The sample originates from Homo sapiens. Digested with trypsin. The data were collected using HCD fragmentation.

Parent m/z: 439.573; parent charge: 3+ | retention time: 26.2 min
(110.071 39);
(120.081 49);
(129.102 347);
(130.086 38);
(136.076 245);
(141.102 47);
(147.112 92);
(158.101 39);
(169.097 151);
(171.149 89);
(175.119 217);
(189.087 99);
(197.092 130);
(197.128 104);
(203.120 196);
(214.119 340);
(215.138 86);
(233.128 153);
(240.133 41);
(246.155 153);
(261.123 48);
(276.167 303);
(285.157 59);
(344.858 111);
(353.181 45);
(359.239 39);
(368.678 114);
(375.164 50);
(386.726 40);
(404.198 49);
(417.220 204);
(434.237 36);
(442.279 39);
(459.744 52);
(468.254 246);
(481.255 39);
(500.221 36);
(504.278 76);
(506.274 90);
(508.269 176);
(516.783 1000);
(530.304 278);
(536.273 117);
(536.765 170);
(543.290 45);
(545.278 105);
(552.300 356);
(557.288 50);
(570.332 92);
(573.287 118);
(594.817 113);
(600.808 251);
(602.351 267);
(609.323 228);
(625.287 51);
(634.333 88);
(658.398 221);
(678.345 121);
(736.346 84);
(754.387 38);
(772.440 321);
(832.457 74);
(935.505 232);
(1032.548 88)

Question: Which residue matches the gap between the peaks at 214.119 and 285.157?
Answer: The residue matching the gap of 71.038 is alanine (A), residue mass 71.037.

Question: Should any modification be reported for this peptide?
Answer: Nope.

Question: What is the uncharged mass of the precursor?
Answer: First m/z − 1.00728, then × 3: 1315.697 Da.

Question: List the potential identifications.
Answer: VNAPYNKINQR
Certainty: 0.99

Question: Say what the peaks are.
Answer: Y immonium 136.076, int AP-CO 141.102, int AP 169.097, y1 175.119, b2-NH3 197.092, b2 214.119, int PY-CO 233.128, int PY 261.123, b3 285.157, y8 3+ 344.858, int PYN 375.164, y6 2+ 386.726, y3 417.220, y7-NH3 2+ 459.744, y7 2+ 468.254, y8-NH3 2+ 508.269, y8 2+ 516.783, y4 530.304, b5 545.278, y9 2+ 552.300, y10-NH3 2+ 600.808, y10 2+ 609.323, y5 658.398, y6 772.440, y7 935.505, y8 1032.548